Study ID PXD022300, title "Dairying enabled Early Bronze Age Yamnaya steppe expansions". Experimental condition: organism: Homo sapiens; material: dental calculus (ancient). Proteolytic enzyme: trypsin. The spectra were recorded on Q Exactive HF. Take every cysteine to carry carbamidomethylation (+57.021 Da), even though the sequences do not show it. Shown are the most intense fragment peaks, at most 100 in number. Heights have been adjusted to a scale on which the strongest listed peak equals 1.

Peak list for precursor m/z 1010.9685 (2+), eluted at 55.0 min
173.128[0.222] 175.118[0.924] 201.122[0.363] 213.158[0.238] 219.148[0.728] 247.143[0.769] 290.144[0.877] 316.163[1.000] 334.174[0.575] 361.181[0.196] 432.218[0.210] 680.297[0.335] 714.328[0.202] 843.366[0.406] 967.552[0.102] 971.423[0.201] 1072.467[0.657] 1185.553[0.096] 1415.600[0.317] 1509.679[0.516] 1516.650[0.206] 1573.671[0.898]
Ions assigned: 175.12 is y1 | 290.14 is y2 | 361.18 is y3 | 432.22 is y4 | 680.30 is y6 | 843.37 is y7 | 971.42 is y8 | 1072.47 is y9 | 1185.55 is y10 | 1415.60 is y12 | 1516.65 is y13 | 1573.67 is y14 | 247.14 is b2 | 334.17 is b3 | 1509.68 is y14-CH4SO | 316.16 is b3-H2O | 219.15 is a2 | 173.13 is int SI-CO | 201.12 is int SI
Sequence: FVSIGTN[Deamidated]DLTQYTM[Oxidation]AADR isolated at M+1
Est. probability: 90%
Chemical formula: C86H134N22O32S
Theoretical neutral mass: 2018.9255 Da
Cleavages seen: 14 of 17
Order not shown by the fragments: F1-V2, N7-D8, T13-M14